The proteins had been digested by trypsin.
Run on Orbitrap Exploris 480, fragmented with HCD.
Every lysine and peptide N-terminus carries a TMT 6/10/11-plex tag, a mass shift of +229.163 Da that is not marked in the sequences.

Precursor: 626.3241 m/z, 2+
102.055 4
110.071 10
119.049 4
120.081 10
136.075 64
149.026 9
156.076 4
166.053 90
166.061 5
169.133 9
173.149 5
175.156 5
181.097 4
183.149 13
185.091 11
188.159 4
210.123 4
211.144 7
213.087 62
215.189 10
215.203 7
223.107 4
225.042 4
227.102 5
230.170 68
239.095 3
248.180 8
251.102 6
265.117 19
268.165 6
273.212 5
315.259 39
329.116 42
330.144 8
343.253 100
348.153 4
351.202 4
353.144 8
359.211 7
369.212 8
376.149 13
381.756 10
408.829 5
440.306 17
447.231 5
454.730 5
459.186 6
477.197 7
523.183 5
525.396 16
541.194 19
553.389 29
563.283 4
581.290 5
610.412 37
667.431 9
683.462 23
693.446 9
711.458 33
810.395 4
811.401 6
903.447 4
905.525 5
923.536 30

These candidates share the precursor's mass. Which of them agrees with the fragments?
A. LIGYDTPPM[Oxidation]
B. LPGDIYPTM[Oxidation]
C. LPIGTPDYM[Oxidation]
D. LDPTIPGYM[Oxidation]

LPIGTPDYM[Oxidation], listed as C. Series b and y, matched ions: 2 for A, 3 for B, 9 for C and 4 for D.

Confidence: secure
Fragment assignments:
mz,ion
343.253,b1
166.053,y1
230.170,cleaved tag
136.075,Y immonium
213.087,internal-PD
329.116,y2
315.259,a1
610.412,b4
711.458,b5
923.536,b7
553.389,b3
683.462,a5
541.194,y4
265.117,y2-CH4SO
440.306,b2
525.396,a3
376.149,internal-PDY
183.149,internal-PI-CO
185.091,internal-PD-CO
693.446,b5-H2O
369.212,internal-PIGT
211.144,internal-PI
477.197,y4-CH4SO
268.165,internal-PIG
905.525,b7-H2O
581.290,internal-PIGTPD
523.183,y4-H2O
102.055,y1-CH4SO